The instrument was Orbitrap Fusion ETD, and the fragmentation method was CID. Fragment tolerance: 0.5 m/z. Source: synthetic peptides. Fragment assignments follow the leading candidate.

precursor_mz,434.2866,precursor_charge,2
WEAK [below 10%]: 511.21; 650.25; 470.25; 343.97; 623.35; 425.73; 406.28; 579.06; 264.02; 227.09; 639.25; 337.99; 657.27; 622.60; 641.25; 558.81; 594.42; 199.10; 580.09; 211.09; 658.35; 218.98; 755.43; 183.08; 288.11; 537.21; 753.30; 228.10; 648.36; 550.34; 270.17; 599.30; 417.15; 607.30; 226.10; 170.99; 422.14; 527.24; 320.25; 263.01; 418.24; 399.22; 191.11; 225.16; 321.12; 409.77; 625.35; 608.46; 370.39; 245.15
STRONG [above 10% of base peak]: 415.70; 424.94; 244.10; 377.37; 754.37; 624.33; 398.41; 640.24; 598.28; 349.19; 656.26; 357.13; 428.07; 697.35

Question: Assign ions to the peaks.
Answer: 244.10: y2 +PK; 357.13: y3 +L; 470.25: y4 +L; 598.28: y5 +Q; 697.35: y6 +V; 349.19: y6(2+); 754.37: y7 +G; 170.99: b2 +LG; 270.17: b3 +V; 511.21: b5 +QL; 624.33: b6 +L; 226.10: y2-H2O; 227.09: y2-NH3; 607.30: b6-NH3; 424.94: precursor-H2O(2+); 599.30: y5 isotope; 625.35: b6 isotope; 755.43: y7 isotope

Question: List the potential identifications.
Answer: LGVQLLPK
Confidence in the match: 99%

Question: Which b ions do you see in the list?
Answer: b2, b3, b5 and b6.

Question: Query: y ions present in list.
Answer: y2, y3, y4, y5, y6 and y7.

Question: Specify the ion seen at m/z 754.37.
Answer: m/z 754.37 corresponds to y7, i.e. the last 7 residues (GVQLLPK), charge 1+.